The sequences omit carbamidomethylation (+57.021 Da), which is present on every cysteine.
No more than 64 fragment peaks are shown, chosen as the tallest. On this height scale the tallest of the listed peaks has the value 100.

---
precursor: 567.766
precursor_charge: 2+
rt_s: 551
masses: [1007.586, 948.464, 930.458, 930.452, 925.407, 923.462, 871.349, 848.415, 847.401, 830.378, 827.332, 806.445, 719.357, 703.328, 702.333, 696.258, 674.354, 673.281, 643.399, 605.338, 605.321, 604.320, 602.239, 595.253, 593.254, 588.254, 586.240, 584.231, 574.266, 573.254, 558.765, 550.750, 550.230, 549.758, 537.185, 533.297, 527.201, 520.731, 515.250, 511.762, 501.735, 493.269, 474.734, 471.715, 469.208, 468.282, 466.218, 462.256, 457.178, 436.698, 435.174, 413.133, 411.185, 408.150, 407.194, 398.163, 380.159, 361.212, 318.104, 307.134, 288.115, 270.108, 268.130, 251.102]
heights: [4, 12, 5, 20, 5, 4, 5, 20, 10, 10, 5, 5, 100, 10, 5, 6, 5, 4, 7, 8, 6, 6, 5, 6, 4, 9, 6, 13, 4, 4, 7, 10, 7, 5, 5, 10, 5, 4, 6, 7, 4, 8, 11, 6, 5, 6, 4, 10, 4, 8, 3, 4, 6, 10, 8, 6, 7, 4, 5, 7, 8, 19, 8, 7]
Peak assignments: 361.212 -> y3+ | 462.256 -> y4+ | 533.297 -> y5+ | 604.320 -> y6+ | 719.357 -> y7+ | 847.401 -> y8+ | 948.464 -> y9+ | 474.734 -> y9++ | 288.115 -> b3+ | 602.239 -> b6+ | 673.281 -> b7+ | 702.333 -> y7-NH3+ | 830.378 -> y8-NH3+ | 930.452 -> y9-H2O+ | 466.218 -> y9-NH3++ | 501.735 -> y10-NH3++ | 270.108 -> b3-H2O+ | 398.163 -> b4-H2O+ | 584.231 -> b6-H2O+ | 871.349 -> b9-H2O+ | 558.765 -> precursor-H2O++
Call: DATQN[Deamidated]AATDVK, 90%
Modified residues: deamidation on N5 | Chemical formula: C45H75N13O21 | Share of listed intensity explained: 50% | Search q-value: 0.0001 | Protein match: Late embryogenesis abundant protein (SAMN05444388_101126, A0A1M6RQP1) | Location: 66-76 | Organism: Flavobacterium johnsoniae | Measured neutral mass: 1133.517 Da | Order not fixed by the main ion series: D1-A2, D9-K11

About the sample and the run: The analysed material came from Flavobacterium johnsoniae. The sample: medium: CYE medium. Proteolysis was carried out with trypsin. Acquisition instrument: timsTOF Pro.